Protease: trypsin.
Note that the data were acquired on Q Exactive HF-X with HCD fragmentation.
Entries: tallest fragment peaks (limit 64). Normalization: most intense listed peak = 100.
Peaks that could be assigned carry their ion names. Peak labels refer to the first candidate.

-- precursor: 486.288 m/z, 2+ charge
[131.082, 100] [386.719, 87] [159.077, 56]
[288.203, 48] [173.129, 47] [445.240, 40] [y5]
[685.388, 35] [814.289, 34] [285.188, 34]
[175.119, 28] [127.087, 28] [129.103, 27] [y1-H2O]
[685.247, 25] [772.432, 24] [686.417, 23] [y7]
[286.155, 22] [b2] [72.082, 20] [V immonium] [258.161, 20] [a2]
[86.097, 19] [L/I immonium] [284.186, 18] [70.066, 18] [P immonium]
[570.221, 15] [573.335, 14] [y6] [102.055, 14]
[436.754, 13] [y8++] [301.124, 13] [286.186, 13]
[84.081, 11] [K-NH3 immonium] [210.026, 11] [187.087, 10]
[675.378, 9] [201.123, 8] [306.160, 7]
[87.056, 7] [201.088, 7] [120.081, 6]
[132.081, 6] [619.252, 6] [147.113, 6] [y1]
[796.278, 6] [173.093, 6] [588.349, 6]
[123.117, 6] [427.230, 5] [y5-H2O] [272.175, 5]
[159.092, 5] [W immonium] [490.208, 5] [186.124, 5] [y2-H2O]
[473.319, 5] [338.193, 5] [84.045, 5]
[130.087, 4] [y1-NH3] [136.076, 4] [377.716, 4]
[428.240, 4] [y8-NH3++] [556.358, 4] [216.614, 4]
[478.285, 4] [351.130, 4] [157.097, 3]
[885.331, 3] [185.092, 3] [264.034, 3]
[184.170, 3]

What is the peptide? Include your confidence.
1. VWIKPGSGK (confidence 0.99)

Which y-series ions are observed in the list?
y1, y5, y6, y7 and y8.

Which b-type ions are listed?
b2.

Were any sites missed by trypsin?
None.